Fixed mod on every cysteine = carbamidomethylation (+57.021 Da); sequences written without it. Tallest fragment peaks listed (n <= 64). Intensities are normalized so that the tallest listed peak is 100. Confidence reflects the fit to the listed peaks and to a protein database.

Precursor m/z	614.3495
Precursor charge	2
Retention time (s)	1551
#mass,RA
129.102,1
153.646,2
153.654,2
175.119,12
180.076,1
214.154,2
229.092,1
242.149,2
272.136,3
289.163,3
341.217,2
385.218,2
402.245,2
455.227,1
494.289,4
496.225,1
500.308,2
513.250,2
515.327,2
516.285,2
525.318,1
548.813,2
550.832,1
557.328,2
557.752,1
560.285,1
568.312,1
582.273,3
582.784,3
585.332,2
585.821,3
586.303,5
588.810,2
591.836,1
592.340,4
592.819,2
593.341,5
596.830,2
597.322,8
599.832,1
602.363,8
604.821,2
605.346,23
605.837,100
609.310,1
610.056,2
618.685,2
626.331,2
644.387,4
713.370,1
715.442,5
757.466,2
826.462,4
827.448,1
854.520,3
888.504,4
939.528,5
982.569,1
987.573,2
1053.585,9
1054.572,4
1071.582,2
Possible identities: {"NNQRISLLNR": 0.99}
Mass error: +0.1 ppm
Intensity explained: 70%
Bonds covered: 8 of 9
Measured neutral mass: 1226.684 Da
Order not fixed by the main ion series: Q3-R4
Fragment ions: 175.119 y1, 229.092 b2, 272.136 y2-NH3, 289.163 y2, 341.217 LLN internal, 385.218 y3-NH3, 402.245 y3, 496.225 b4-NH3, 500.308 y8++, 513.250 b4, 515.327 y4, 548.813 y9-NH3++, 557.328 y9++, 585.332 y5-NH3, 602.363 y5, 605.346 prec-H2O++, 605.837 prec-NH3++, 609.310 b5-NH3, 626.331 b5, 713.370 b6, 715.442 y6, 826.462 b7, 854.520 y7-NH3, 939.528 b8, 982.569 y8-NH3, 1053.585 b9

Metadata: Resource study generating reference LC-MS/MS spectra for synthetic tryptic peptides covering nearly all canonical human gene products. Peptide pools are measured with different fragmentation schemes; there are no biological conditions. Sample details: run type: standard. Frag. method: HCD. The sample consists of synthetic peptides.